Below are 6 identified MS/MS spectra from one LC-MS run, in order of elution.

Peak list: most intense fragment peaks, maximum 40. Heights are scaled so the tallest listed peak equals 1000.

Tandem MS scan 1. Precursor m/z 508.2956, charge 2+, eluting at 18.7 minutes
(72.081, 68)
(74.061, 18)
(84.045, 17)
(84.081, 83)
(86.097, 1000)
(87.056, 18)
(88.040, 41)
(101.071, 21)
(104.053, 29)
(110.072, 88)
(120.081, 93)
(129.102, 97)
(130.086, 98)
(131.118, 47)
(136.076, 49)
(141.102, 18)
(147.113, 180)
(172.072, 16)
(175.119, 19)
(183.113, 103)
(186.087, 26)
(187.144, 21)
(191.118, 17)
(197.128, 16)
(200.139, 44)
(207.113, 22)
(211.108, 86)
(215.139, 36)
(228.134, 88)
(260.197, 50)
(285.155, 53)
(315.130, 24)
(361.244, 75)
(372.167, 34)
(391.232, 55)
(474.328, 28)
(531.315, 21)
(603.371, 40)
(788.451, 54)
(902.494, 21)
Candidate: LNGQEITIK
Confidence in the match: very high, 99%
Peak identities:
m/z 74.061: Imm-T
m/z 84.045: Imm-E-H2O
m/z 84.081: Imm-K-NH3
m/z 86.097: Imm-L/I
m/z 87.056: Imm-N
m/z 101.071: Imm-Q
m/z 129.102: y1-H2O
m/z 130.086: y1-NH3
m/z 147.113: y1
m/z 172.072: int(NG)
m/z 186.087: int(GQ)
m/z 187.144: int(IT-CO)
m/z 197.128: int(IT-H2O)
m/z 200.139: a2
m/z 211.108: b2-NH3
m/z 215.139: int(IT)
m/z 228.134: b2
m/z 260.197: y2
m/z 285.155: b3
m/z 315.130: int(GQE)
m/z 361.244: y3
m/z 474.328: y4
m/z 603.371: y5
m/z 788.451: y7
m/z 902.494: y8

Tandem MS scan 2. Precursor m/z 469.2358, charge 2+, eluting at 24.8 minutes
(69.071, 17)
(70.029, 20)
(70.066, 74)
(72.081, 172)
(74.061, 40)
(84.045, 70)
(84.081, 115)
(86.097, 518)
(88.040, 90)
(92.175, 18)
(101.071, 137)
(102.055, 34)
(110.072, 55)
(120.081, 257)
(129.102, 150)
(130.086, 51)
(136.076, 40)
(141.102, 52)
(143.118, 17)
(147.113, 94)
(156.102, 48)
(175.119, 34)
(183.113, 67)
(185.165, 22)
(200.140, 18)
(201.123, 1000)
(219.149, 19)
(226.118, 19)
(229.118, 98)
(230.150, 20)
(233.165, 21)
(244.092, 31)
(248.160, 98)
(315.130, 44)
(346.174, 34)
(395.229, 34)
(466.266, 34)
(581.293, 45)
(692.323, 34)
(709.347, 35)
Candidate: DIQDAFTK
Confidence in the match: very high, 99%
Peak identities:
m/z 74.061: Imm-T
m/z 84.045: Imm-Q-NH3
m/z 84.081: Imm-K-NH3
m/z 86.097: Imm-L/I
m/z 88.040: a1
m/z 101.071: Imm-Q
m/z 120.081: Imm-F
m/z 129.102: y1-H2O
m/z 130.086: y1-NH3
m/z 147.113: y1
m/z 201.123: a2
m/z 229.118: b2
m/z 230.150: y2-H2O
m/z 244.092: int(QD)
m/z 248.160: y2
m/z 315.130: int(QDA)
m/z 346.174: y6-H2O++
m/z 395.229: y3
m/z 466.266: y4
m/z 581.293: y5
m/z 692.323: y6-NH3
m/z 709.347: y6

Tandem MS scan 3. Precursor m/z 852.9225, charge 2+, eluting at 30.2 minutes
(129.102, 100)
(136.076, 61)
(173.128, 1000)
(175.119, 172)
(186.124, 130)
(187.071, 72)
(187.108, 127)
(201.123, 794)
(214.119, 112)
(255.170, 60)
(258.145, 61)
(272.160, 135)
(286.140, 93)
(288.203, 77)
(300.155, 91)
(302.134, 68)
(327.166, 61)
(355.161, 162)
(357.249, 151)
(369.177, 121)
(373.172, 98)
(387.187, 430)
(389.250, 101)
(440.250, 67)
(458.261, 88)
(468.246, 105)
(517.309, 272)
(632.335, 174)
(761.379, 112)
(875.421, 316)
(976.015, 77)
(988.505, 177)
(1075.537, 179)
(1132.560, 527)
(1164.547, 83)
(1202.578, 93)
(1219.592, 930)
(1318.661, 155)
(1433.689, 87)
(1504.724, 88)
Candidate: SIADVSGSLNEDQTLR
Confidence in the match: very high, 99%
Peak identities:
m/z 173.128: a2
m/z 175.119: y1
m/z 187.071: int(AD)
m/z 187.108: int(VS)
m/z 201.123: b2
m/z 258.145: int(GSL)
m/z 272.160: b3
m/z 286.140: int(ADV)
m/z 288.203: y2
m/z 300.155: int(IAD)
m/z 302.134: int(DVS)
m/z 369.177: b4-H2O
m/z 373.172: int(ADVS)
m/z 387.187: b4
m/z 389.250: y3
m/z 468.246: b5-H2O
m/z 517.309: y4
m/z 632.335: y5
m/z 761.379: y6
m/z 875.421: y7
m/z 988.505: y8
m/z 1075.537: y9
m/z 1132.560: y10
m/z 1219.592: y11
m/z 1318.661: y12
m/z 1433.689: y13
m/z 1504.724: y14

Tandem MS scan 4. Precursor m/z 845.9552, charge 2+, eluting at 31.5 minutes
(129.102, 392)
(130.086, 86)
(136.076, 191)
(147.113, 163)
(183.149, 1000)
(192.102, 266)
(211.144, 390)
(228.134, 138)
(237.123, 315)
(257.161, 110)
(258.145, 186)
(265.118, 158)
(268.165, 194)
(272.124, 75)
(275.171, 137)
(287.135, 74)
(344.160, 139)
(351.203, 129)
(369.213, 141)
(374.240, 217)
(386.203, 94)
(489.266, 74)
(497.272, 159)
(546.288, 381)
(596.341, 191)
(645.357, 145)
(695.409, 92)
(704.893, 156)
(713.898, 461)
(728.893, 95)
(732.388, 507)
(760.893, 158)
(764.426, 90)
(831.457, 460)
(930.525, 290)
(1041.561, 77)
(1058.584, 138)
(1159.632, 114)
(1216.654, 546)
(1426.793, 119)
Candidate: YTPIGTQVVSVGDVQK
Confidence in the match: very high, 99%
Peak identities:
m/z 129.102: y1-H2O
m/z 130.086: y1-NH3
m/z 136.076: Imm-Y
m/z 147.113: y1
m/z 183.149: int(PI-CO)
m/z 211.144: int(PI)
m/z 228.134: int(QV)
m/z 237.123: a2
m/z 257.161: y2-H2O
m/z 258.145: y2-NH3
m/z 265.118: b2
m/z 268.165: int(PIG)
m/z 272.124: int(VGD)
m/z 275.171: y2
m/z 287.135: int(GTQ)
m/z 344.160: b3-H2O
m/z 369.213: int(TPIG)
m/z 374.240: y3
m/z 386.203: int(GTQV)
m/z 489.266: y4
m/z 497.272: int(PIGTQ)
m/z 546.288: y5
m/z 596.341: int(PIGTQV)
m/z 645.357: y6
m/z 704.893: y14-H2O++
m/z 713.898: y14++
m/z 732.388: y7
m/z 764.426: y15++
m/z 831.457: y8
m/z 930.525: y9
m/z 1041.561: y10-NH3
m/z 1058.584: y10
m/z 1159.632: y11
m/z 1216.654: y12
m/z 1426.793: y14

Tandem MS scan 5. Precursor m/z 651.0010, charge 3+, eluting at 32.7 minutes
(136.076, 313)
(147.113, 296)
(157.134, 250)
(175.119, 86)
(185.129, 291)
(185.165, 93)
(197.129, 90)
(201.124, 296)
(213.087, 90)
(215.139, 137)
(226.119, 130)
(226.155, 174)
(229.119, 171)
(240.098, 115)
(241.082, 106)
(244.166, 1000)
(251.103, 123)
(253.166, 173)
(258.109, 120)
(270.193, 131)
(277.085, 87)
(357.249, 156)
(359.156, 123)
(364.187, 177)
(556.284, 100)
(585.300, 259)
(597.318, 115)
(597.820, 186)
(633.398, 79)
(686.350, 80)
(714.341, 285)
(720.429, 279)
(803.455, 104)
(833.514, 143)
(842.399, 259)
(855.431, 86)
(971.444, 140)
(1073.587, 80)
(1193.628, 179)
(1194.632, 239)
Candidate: IREGEEQEM(ox)LSYLLPK
Confidence in the match: very high, 99%
Peak identities:
m/z 136.076: Imm-Y
m/z 147.113: y1
m/z 201.124: int(LS)
m/z 226.155: y2-H2O
m/z 240.098: int(EQ-H2O)
m/z 244.166: y2
m/z 251.103: int(SY)
m/z 253.166: b2-NH3
m/z 258.109: int(EQ)
m/z 270.193: b2
m/z 277.085: int(EM(ox))
m/z 357.249: y3
m/z 364.187: int(LSY)
m/z 585.300: b5
m/z 633.398: y5
m/z 686.350: a6
m/z 714.341: b6
m/z 720.429: y6
m/z 833.514: y7
m/z 842.399: b7
m/z 971.444: b8

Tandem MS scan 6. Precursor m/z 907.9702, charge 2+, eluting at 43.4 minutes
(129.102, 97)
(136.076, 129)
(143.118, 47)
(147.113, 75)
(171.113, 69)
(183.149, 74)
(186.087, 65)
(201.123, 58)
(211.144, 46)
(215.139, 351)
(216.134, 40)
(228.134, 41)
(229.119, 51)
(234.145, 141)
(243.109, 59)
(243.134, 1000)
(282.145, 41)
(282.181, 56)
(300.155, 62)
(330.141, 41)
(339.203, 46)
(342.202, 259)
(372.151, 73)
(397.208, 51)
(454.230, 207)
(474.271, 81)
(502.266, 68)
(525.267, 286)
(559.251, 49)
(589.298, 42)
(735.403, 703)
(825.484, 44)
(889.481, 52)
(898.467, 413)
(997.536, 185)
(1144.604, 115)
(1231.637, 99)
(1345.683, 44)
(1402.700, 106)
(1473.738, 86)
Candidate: IEVAGNSFVYPIAGYSK
Confidence in the match: very high, 99%
Peak identities:
m/z 129.102: y1-H2O
m/z 136.076: Imm-Y
m/z 143.118: int(VA-CO)
m/z 147.113: y1
m/z 171.113: int(VA)
m/z 183.149: int(PI-CO)
m/z 201.123: int(EV-CO)
m/z 211.144: int(PI)
m/z 215.139: a2
m/z 216.134: y2-H2O
m/z 228.134: int(VAG)
m/z 229.119: int(EV)
m/z 234.145: y2
m/z 243.109: int(AGN)
m/z 243.134: b2
m/z 282.145: int(EVA-H2O)
m/z 282.181: int(PIA)
m/z 300.155: int(EVA)
m/z 330.141: int(AGNS)
m/z 339.203: int(PIAG)
m/z 342.202: b3
m/z 397.208: y3
m/z 454.230: y4
m/z 502.266: int(PIAGY)
m/z 525.267: y5
m/z 589.298: int(PIAGYS)
m/z 735.403: y7
m/z 898.467: y8
m/z 997.536: y9
m/z 1144.604: y10
m/z 1231.637: y11
m/z 1345.683: y12
m/z 1402.700: y13
m/z 1473.738: y14

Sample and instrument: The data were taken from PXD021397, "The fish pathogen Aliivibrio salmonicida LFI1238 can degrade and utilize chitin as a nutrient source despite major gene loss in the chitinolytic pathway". Organism of origin: Aliivibrio salmonicida LFI1238. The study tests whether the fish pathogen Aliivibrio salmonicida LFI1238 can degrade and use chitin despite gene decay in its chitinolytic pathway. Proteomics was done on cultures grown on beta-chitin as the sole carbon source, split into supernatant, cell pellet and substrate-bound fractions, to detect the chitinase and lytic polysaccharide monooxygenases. The sample: strain: LFI1238; medium: minimal medium with 1% beta-chitin as sole carbon source; time: mid-exponential phase. The digestion used trypsin. MS instrument: Q Exactive | fragmentation: HCD.